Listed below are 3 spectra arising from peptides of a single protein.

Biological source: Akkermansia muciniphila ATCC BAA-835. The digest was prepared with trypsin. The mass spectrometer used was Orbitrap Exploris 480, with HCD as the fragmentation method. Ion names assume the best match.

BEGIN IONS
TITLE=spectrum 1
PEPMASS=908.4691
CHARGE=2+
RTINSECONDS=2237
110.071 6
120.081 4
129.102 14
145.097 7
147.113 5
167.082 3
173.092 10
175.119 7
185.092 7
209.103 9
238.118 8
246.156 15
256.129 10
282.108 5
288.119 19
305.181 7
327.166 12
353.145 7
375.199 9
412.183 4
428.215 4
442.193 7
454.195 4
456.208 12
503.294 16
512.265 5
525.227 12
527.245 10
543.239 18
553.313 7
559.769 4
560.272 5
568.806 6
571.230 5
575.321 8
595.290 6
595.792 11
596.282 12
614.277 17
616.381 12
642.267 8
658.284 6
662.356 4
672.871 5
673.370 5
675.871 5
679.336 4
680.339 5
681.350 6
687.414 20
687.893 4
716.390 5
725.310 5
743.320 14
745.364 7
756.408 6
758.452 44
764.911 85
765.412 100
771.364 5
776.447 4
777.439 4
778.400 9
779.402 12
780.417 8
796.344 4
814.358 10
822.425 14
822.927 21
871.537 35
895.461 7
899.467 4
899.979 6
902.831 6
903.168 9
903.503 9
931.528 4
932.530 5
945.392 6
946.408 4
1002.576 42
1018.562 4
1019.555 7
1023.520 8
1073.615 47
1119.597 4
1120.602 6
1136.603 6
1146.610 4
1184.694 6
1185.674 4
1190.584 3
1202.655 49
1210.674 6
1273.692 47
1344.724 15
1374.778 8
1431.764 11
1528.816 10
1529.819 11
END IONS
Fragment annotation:
ion	m/z
y1	175.119
y2	246.156
y3	375.199
y4	503.294
y5	616.381
y6	687.414
y7	758.452
y8	871.537
y9	1002.576
y10	1073.615
y11	1202.655
y12	1273.692
y13	1344.724
y13^2	672.871
y14	1431.764
y14^2	716.390
y15	1528.816
y15^2	764.911
y16^2	822.425
b2	173.092
b3	288.119
b6	543.239
b7	614.277
b8	743.320
b9	814.358
b10	945.392
b5-H2O	454.195
b6-H2O	525.227
b8-H2O	725.310
b9-H2O	796.344
a2	145.097
precursor-H2O^2	899.467
internal-PS-H2O	167.082
internal-PS	185.092
internal-PSA-H2O	238.118
internal-PSA	256.129
internal-PSAA	327.166
internal-PSAAE	456.208
internal-PSAAEA	527.245
y13^2 M+1	673.370
y15^2 M+1	765.412
y16^2 M+1	822.927
y15 M+1	1529.819
Ranked matches:
- TADPSAAEAMIAAIKEAR, probability 0.99
Likely also present: AHYAVHVPGGEAIGELTSGVLSPSLMK (3+, m/z 907.48): y1 147.113, b2 209.103, y5 575.321, y6 662.356, b6 679.336, b7 778.400, y9 931.528, y10 1018.562

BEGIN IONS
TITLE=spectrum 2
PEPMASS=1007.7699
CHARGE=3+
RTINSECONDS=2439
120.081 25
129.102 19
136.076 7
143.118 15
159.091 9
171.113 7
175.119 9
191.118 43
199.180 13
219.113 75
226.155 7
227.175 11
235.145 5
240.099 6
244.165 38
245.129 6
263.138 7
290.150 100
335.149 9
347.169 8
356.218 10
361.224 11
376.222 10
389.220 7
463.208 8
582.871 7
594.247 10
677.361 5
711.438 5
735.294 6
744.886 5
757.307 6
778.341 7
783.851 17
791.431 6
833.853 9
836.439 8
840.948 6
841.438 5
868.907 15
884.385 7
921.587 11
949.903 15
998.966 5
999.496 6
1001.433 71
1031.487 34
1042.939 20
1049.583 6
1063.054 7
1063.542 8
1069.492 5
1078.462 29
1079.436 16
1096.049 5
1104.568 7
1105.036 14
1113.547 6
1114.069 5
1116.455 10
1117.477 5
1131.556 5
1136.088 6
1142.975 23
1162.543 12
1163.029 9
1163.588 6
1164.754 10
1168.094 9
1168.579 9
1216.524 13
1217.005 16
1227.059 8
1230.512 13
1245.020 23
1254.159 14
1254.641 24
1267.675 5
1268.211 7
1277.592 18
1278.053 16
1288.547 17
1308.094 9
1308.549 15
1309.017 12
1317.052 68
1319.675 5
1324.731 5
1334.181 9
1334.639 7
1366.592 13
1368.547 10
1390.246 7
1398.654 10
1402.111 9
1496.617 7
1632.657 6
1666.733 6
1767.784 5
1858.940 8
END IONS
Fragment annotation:
ion	m/z
y1	175.119
y3	335.149
y4	463.208
y5	594.247
y6	757.307
y8	1001.433
y9	1116.455
y10	1230.512
y12	1496.617
y14	1666.733
y14^2	833.853
y15	1767.784
y15^2	884.385
y16^2	949.903
y18^2	1042.939
y19^2	1078.462
y20^2	1142.975
y21^2	1216.524
y22^2	1245.020
y23^2	1288.547
y24^2	1317.052
y25^2	1366.592
y26^2	1402.111
b2	219.113
b3	290.150
b4	389.220
y24-NH3^2	1308.549
a2	191.118
a4	361.224
internal-AV-CO	143.118
internal-AV	171.113
internal-PF	245.129
Imm-F	120.081
Imm-Y	136.076
Ranked matches:
- AFAVGSGFEAADMTGLEHNDPFYMQGCR, probability 0.99

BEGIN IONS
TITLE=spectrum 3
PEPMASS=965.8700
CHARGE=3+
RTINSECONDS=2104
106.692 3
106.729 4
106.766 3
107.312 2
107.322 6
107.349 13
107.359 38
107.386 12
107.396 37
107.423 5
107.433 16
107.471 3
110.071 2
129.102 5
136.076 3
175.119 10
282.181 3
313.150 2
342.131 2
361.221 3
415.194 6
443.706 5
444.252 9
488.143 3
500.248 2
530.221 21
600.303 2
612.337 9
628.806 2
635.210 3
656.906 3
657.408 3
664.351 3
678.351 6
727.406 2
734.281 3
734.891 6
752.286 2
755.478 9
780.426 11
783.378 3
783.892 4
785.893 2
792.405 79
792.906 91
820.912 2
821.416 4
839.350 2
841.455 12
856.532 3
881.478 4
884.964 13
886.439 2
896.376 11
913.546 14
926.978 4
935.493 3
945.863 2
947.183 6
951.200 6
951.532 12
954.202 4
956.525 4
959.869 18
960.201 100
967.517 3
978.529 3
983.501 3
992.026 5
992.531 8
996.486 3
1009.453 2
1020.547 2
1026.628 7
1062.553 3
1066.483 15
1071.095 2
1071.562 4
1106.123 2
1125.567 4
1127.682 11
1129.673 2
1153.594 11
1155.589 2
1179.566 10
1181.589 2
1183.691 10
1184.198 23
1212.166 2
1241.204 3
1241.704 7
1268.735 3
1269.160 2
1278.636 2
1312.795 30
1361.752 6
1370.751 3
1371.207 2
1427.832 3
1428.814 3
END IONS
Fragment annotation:
ion	m/z
y1	175.119
y3	361.221
y7	755.478
y8	856.532
y9	913.546
y10	1026.628
y11	1127.682
y13	1312.795
y13^2	656.906
y14	1427.832
y23^2	1183.691
y24^2	1241.204
b3	415.194
b4	530.221
b7^2	443.706
b8^2	500.248
b10^2	600.303
b11^2	628.806
b12^2	678.351
b13^2	734.891
b14^2	792.405
b15^2	820.912
b16^2	884.964
b17^2	935.493
b18^2	992.026
b19^2	1020.547
y26-NH3^2	1361.752
b10-H2O	1181.589
b14-NH3^2	783.892
b17-NH3^2	926.978
b20-NH3^2	1062.553
precursor-H2O^3	959.869
precursor-NH3^3	960.201
internal-PIA	282.181
y13^2 M+1	657.408
b14^2 M+1	792.906
b15^2 M+1	821.416
b18^2 M+1	992.531
y23^2 M+1	1184.198
y24^2 M+1	1241.704
Ranked matches:
- REEDRAEILSGVLDGKTLGTPIAISVR, probability 0.99
Likely also present: ETGCDFVIGLGGGSSMDSAK (2+, m/z 965.93): y10 896.376, y12 1066.483, y13 1179.566, y14 1278.636

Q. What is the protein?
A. Chorismate synthase (aroC, B2UNJ5).

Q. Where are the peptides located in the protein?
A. REEDRAEILSGVLDGKTLGTPIAISVR (59-85), TADPSAAEAMIAAIKEAR (184-201), AFAVGSGFEAADMTGLEHNDPFYMQGCR (246-273).

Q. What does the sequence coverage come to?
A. The covered part amounts to 73 of 361 residues (20%).